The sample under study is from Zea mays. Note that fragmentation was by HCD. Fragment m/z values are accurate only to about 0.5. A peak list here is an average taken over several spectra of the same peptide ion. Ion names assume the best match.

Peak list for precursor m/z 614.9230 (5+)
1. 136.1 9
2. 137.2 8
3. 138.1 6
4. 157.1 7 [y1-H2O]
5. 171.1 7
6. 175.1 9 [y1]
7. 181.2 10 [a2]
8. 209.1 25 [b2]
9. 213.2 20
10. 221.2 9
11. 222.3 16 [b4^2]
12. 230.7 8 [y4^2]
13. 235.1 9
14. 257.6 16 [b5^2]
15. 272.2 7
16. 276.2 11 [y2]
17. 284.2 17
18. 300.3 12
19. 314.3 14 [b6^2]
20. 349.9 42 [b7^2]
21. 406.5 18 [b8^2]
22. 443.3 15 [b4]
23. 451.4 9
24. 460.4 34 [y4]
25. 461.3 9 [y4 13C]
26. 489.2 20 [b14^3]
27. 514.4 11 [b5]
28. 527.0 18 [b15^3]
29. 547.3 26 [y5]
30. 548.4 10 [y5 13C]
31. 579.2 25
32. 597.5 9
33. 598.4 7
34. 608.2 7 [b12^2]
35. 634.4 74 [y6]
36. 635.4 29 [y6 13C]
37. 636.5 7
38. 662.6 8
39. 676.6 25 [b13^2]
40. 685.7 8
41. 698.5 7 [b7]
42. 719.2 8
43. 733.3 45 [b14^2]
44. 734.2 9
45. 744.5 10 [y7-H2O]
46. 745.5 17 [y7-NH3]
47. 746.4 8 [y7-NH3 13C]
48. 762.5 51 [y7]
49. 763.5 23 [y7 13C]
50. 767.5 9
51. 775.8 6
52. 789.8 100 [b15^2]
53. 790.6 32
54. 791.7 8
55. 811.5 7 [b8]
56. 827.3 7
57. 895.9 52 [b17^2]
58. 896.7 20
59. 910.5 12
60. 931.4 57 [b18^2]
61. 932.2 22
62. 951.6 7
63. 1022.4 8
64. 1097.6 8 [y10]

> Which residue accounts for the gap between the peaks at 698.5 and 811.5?
The residue matching the gap of 113.0 is leucine or isoleucine (L/I), residue mass 113.1.

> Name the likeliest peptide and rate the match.
HAPHAIALFGQAHLLPDAISTFQSSPSTR
Certainty: 99%
Alternatives: none found